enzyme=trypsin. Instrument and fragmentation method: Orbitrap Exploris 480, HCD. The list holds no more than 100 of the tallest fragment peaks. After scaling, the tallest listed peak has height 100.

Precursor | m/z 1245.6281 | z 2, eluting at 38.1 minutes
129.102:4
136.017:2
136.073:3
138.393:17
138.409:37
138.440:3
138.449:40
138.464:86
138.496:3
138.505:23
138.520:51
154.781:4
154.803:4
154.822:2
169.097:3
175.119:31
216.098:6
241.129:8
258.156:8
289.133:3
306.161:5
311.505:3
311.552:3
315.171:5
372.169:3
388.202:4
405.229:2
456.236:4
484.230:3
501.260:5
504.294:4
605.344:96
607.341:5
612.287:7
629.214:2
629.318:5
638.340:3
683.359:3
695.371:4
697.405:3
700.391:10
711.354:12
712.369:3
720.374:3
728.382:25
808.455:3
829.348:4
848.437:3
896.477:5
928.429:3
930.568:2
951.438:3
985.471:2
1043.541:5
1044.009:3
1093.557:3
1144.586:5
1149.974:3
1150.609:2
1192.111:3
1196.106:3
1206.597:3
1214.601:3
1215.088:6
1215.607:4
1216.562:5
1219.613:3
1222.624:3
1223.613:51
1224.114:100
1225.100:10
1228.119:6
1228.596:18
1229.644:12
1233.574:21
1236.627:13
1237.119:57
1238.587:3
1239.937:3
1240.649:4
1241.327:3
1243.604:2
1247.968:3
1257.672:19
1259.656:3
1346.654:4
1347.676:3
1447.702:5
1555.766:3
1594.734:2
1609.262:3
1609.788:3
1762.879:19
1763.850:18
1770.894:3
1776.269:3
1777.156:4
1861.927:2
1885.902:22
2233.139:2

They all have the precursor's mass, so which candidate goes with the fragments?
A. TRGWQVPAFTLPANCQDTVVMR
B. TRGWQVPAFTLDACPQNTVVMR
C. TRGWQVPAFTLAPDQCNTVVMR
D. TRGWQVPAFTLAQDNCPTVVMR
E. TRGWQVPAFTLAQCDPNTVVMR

A. Series b and y, matched ions: 24 for A, 20 for B, 20 for C, 20 for D and 20 for E.

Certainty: 99%
Fragment assignments: {"169.097": "int PA", "175.119": "y_1", "241.129": "b_2-NH3", "258.156": "b_2", "289.133": "y_2-NH3", "306.161": "y_2", "315.171": "b_3", "372.169": "int GWQ", "388.202": "y_3-NH3", "405.229": "y_3", "484.230": "b_4-NH3", "501.260": "b_4", "504.294": "y_4", "605.344": "y_5", "612.287": "b_5-NH3", "629.318": "b_5", "700.391": "a_6", "711.354": "b_6-NH3", "720.374": "y_6", "728.382": "b_6", "848.437": "y_7", "896.477": "b_8", "951.438": "y_8", "985.471": "b_18-NH3++", "1043.541": "b_9", "1144.586": "b_10", "1216.562": "y_11-NH3", "1233.574": "y_11", "1236.627": "prec-H2O++", "1237.119": "prec-NH3++", "1240.649": "b_11-NH3", "1257.672": "b_11", "1346.654": "y_12", "1447.702": "y_13", "1762.879": "y_16", "1770.894": "b_16", "1861.927": "y_17", "1885.902": "b_17"}